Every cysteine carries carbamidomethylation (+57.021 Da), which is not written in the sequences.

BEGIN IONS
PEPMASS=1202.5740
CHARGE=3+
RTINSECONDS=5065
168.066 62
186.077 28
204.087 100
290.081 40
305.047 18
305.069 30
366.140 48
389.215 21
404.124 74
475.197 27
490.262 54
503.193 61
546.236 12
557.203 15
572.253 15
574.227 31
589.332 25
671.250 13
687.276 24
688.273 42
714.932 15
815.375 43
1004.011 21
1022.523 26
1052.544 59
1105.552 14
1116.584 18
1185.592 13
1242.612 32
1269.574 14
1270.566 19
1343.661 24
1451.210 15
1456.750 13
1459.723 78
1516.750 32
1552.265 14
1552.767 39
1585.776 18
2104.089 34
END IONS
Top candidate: CENVANPSCNIDKPPPNIELTGYGYNVVTGQGK
Match confidence: almost certain, 99%
Modified residues: only the fixed ones; Monoisotopic mass: 3604.6926 Da; Mass error: +2.1 ppm; Matched intensity: 69%; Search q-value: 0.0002; Source protein: Complement component C7 (C7, D3YXF5); Organism: Mus musculus; Observed mass: 3604.700 Da; Residues whose order the peaks leave open: C1-E2, P7-D12, P15-I18, G24-V27, G30-K33
Marked peaks:
290.081	b_2+
389.215	y_4+
404.124	b_3+
475.197	a_4+
490.262	y_5+
503.193	b_4+
546.236	a_5+
557.203	b_5-NH3+
572.253	int(PSCNI)
574.227	b_5+
589.332	y_6+
671.250	b_6-NH3+
687.276	int(PSCNID)
688.273	b_6+
1004.011	y_19++
1022.523	y_10+
1052.544	y_20++
1116.584	y_21++
1185.592	y_11+
1242.612	y_12+
1343.661	y_13+
1451.210	y_27-NH3++
1456.750	y_14+
1459.723	y_27++
1516.750	y_28++
1552.265	y_29++
1552.767	y_29++ isotope
1585.776	y_15+
2104.089	y_20+

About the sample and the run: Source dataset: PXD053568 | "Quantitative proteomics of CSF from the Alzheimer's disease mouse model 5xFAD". Sample source (organism): Mus musculus. Sample details: material: cerebrospinal fluid. The sample was digested using trypsin. Instrument: Q Exactive HF; fragmentation: HCD.